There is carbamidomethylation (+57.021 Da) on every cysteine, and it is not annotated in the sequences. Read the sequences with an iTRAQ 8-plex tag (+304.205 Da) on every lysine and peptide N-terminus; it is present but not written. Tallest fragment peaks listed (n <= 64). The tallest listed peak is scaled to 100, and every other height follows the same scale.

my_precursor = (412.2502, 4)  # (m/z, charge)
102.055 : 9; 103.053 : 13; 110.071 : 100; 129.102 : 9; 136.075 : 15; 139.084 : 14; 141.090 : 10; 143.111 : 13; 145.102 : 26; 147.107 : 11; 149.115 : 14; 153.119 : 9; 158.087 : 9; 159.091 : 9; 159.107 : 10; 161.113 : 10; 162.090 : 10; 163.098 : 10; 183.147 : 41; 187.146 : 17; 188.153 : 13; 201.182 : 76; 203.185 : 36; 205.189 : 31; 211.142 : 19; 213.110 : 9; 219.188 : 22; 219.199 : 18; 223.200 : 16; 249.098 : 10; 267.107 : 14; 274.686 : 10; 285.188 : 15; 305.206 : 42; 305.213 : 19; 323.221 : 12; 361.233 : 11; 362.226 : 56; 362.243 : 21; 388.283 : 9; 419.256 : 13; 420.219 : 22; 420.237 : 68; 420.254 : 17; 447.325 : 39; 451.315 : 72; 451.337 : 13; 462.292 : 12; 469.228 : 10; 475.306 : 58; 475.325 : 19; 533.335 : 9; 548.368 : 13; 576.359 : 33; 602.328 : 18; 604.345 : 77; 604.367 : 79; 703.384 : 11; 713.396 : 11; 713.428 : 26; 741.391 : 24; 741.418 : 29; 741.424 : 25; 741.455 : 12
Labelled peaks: 451.315 = y1 +K; 548.368 = y2 +P; 274.686 = y2(2+); 475.325 = b2 +GL; 604.367 = b3 +E; 741.418 = b4 +H; 447.325 = a2; 576.359 = a3; 102.055 = imm E; 110.071 = imm H; 305.213 = whole tag
Peptide candidates:
1) GLEHPLFPK 98%
Mods: only the fixed ones; Elemental formula: C64[13C]14H124N18[15N]2O18; Monoisotopic mass: 1644.9813 Da; Backbone bonds with an ion: 5 of 8; Protein: SLIT-ROBO Rho GTPase activating protein 2 (SRGAP2, A0ABI7ZH79); Species: Felis catus; Measured neutral mass: 1644.972 Da; Order not fixed by the main ion series: G1-L2, P5-F7

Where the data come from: The biological material was derived from Felis catus. Peptides were produced with trypsin as the protease. The instrument in this experiment was TripleTOF 5600.